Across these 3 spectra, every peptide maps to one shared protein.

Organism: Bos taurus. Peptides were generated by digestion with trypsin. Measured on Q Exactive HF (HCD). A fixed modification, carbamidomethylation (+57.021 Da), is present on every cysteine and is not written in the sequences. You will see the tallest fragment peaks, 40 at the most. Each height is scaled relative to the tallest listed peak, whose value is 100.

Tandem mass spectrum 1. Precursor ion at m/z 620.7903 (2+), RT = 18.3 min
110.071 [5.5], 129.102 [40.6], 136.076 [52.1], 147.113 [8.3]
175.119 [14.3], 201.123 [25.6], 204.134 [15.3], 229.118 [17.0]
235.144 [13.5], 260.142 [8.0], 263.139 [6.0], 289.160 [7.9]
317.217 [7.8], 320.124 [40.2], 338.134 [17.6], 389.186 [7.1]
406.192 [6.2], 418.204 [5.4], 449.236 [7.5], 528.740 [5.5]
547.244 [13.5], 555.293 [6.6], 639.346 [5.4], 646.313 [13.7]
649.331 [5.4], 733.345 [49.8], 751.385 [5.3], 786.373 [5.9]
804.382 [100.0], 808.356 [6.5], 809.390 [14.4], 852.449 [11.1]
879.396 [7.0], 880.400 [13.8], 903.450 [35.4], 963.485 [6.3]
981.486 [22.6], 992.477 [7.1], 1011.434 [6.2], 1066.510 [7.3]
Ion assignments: 136.076 immonium Y | 175.119 y1 | 201.123 int VE-CO | 229.118 int VE | 235.144 int YV-CO | 263.139 int YV | 289.160 y2 | 320.124 b3-H2O | 338.134 b3 | 418.204 y3 | 547.244 y4 | 646.313 y5 | 733.345 y6 | 786.373 y7-H2O | 804.382 y7 | 903.450 y8 | 1066.510 y9
Top hit: SSYVASVEENR
Match confidence: 0.99
Not ruled out: none close
Likely co-fragmented peptide: MKETAEAYLGK (2+, m/z 620.81): 147.113 y1 | 204.134 y2 | 260.142 b2 | 317.217 y3 | 389.186 b3 | 852.449 y8 | 981.486 y9

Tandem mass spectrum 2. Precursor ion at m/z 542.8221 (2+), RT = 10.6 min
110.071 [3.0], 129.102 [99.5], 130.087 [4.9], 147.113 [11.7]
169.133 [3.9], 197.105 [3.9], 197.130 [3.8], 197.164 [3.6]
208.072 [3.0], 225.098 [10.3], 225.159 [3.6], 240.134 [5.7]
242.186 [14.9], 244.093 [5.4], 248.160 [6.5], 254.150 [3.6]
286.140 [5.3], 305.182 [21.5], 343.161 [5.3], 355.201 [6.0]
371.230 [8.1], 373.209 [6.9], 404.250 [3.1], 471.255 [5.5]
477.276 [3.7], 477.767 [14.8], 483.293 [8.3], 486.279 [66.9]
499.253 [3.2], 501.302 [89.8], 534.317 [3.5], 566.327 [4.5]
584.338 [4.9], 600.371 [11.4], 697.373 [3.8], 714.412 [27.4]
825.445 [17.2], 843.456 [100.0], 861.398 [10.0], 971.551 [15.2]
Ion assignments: 129.102 y1-H2O | 130.087 y1-NH3 | 147.113 y1 | 169.133 int VP-CO | 197.130 int VP | 225.159 b2-NH3 | 242.186 b2 | 244.093 int EN | 248.160 y2 | 254.150 int PVG | 305.182 y3 | 343.161 int ENV | 371.230 b3 | 404.250 y4 | 471.255 int KENV | 477.276 y9-H2O^2+ | 477.767 y9-NH3^2+ | 483.293 y5-H2O | 486.279 y9^2+ | 501.302 y5 | 566.327 b5-H2O | 584.338 b5 | 600.371 y6 | 714.412 y7 | 825.445 y8-H2O | 843.456 y8 | 971.551 y9
Top hit: IKENVPVGTK
Match confidence: 0.99
Not ruled out: none close

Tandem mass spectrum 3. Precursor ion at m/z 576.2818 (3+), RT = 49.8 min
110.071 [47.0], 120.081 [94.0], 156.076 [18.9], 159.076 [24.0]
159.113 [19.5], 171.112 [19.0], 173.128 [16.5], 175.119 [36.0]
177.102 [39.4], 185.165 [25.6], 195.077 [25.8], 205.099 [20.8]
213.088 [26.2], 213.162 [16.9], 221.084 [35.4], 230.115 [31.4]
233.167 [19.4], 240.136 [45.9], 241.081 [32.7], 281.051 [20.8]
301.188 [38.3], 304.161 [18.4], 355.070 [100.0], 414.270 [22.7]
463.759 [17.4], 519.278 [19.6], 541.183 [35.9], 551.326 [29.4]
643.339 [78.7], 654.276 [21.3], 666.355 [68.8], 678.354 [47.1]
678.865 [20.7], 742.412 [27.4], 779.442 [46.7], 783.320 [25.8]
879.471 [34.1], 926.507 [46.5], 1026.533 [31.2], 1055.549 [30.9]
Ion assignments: 110.071 immonium H | 120.081 immonium F | 171.112 int GL | 230.115 a2 | 241.081 b2-NH3 | 301.188 y3 | 414.270 y4 | 463.759 y8^2+ | 519.278 y9-H2O^2+ | 541.183 b5-H2O | 551.326 y5 | 654.276 b6-H2O | 666.355 y6 | 779.442 y7 | 783.320 b7-H2O | 926.507 y8 | 1055.549 y9
Top hit: QEEDGLEFLDHLGPK
Match confidence: 0.99
Not ruled out: none close

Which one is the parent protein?
Desmocollin-2 (DSC2, P33545).

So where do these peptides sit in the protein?
SSYVASVEENR (312-322), IKENVPVGTK (432-441), QEEDGLEFLDHLGPK (838-852).

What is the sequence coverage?
Covered: 36 of 863 residues = 4%.